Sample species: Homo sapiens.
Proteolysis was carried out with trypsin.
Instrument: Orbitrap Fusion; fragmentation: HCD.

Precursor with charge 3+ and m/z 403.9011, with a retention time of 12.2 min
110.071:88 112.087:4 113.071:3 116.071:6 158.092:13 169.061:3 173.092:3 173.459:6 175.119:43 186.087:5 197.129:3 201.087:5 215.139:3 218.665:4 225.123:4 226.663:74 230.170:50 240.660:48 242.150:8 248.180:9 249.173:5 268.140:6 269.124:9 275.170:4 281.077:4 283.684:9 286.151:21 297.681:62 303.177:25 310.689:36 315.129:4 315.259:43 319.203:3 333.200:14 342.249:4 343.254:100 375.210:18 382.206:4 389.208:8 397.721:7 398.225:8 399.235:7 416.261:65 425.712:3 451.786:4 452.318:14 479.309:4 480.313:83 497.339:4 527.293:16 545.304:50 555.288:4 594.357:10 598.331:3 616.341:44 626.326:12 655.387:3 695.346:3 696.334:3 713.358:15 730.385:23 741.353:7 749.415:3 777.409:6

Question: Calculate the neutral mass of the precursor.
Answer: Take the m/z, subtract 1.00728, multiply what remains by 3, and you get 1208.681 Da.

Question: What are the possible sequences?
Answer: [TMT6plex]-IHNAELQR
Estimated confidence: confident, 99%

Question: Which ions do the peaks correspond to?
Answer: 110.071 = immonium H, 112.087 = immonium R-NH3, 158.092 = y1-NH3+, 173.092 = internal-AE-CO, 175.119 = y1+, 186.087 = internal-NA, 201.087 = internal-AE, 230.170 = tag ion, 240.660 = b2++, 242.150 = internal-LQ, 286.151 = y2-NH3+, 297.681 = b3++, 303.177 = y2+, 315.129 = internal-NAE, 315.259 = a1+, 333.200 = b4++, 343.254 = b1+, 389.208 = b5-NH3++, 397.721 = b5++, 398.225 = parent-NH3+++, 399.235 = y3-NH3+, 416.261 = y3+, 425.712 = y7-NH3++, 452.318 = a2+, 480.313 = b2+, 527.293 = y4-H2O+, 545.304 = y4+, 594.357 = b3+, 598.331 = y5-H2O+, 616.341 = y5+, 713.358 = y6-NH3+, 730.385 = y6+, 777.409 = b5-NH3+